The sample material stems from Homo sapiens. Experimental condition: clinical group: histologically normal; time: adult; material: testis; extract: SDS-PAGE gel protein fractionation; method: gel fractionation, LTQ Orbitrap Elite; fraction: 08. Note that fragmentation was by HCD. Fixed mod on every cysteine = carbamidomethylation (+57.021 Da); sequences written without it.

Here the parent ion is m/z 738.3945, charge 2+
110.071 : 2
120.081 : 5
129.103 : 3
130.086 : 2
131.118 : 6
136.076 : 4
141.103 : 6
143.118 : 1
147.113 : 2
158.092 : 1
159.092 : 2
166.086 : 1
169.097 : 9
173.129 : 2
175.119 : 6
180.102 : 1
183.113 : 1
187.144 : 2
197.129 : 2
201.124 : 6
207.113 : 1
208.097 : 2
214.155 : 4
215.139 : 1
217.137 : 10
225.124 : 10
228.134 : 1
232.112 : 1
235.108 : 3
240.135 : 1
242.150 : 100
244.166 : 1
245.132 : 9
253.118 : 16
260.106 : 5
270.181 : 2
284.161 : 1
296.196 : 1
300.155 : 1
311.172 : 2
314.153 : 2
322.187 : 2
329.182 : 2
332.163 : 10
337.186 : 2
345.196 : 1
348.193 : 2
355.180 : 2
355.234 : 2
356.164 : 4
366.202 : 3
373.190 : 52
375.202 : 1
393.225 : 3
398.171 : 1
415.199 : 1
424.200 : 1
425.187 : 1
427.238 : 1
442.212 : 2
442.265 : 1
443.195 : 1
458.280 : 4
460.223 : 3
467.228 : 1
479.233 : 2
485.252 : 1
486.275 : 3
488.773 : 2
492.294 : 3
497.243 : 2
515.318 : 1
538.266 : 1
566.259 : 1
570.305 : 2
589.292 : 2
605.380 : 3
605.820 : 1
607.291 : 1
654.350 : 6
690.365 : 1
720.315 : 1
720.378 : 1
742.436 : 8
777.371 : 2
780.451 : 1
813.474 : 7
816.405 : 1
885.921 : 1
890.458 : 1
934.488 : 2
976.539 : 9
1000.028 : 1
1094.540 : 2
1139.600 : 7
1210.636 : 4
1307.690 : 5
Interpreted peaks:
  110.071 imm H
  120.081 imm F
  136.076 imm Y
  141.103 a2
  158.092 y1-17
  169.097 b2
  175.119 y1
  240.135 APA internal
  322.187 y2
  332.163 PAY internal
  337.186 b4
  393.225 y3
  398.171 AYY internal
  485.252 YAHL internal
  488.773 y8(2+)
  492.294 y4
  566.259 PAYYA internal
  570.305 y9(2+)
  605.380 y5
  605.820 y10(2+)
  654.350 y11(2+)
  742.436 y6
  813.474 y7
  976.539 y8
  1139.600 y9
  1210.636 y10
  1307.690 y11
First choice: PAPAYYAHLVAFR
Probability: 99%
PTMs: none
Molecular formula: C72H102N18O16
Calculated monoisotopic mass: 1474.7721 Da
Error: +1.6 ppm
Cleavages seen: 11 of 12
Residues the ladder does not order: P1-A2